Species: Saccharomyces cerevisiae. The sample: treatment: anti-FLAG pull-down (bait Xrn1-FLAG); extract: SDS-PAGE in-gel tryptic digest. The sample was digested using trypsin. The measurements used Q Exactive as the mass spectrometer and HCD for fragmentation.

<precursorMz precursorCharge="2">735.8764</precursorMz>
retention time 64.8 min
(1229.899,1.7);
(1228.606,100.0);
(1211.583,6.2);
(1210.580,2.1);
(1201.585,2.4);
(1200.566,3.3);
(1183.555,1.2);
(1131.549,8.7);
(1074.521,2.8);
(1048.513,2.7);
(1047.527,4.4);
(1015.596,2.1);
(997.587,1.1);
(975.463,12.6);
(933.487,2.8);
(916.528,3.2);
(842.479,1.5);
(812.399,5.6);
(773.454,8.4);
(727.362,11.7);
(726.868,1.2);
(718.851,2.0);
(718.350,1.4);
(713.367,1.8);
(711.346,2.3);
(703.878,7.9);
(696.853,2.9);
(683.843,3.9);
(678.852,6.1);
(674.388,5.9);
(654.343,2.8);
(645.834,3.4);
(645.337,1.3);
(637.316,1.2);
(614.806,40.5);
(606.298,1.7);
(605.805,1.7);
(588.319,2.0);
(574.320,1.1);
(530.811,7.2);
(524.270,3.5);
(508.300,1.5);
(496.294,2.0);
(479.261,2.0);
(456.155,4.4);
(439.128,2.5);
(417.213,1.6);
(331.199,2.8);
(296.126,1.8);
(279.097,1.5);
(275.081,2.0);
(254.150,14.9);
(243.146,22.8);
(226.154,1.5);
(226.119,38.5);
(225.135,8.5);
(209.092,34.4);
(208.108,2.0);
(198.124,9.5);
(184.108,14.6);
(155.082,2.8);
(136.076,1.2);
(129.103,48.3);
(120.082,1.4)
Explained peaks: nothing assigned
Match: unidentified
Measured neutral mass: 1469.738 Da